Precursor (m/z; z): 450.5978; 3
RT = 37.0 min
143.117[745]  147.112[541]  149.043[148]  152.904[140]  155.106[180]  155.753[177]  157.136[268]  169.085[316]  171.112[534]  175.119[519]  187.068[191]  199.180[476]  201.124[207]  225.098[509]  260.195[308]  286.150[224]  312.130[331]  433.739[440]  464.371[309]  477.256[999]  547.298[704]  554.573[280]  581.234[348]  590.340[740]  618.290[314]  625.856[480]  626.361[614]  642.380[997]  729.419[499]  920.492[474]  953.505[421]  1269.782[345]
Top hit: VALISHSPGDIIK 0.99
Molecular formula: C61H104N16O18
Calculated mass: 1348.7715 Da
Mass error: +0.1 ppm
Intensity explained: 61%
Bonds covered: 8 of 12
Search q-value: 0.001
Residues whose order the peaks leave open: P8-I11
Labelled peaks: 143.117 is a2, 147.112 is y1, 171.112 is b2, 201.124 is IS internal, 225.098 is SH internal, 260.195 is y2, 312.130 is SHS internal, 433.739 is y8 2+, 477.256 is y9 2+, 590.340 is y11 2+, 625.856 is y12 2+, 626.361 is y12 2+ iso1, 642.380 is y6, 729.419 is y7, 953.505 is y9

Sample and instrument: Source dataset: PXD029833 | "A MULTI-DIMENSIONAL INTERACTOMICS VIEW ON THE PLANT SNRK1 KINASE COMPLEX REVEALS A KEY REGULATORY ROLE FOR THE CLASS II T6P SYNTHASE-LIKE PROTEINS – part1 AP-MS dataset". Sampled organism(s): Arabidopsis thaliana. The proteins had been digested by trypsin.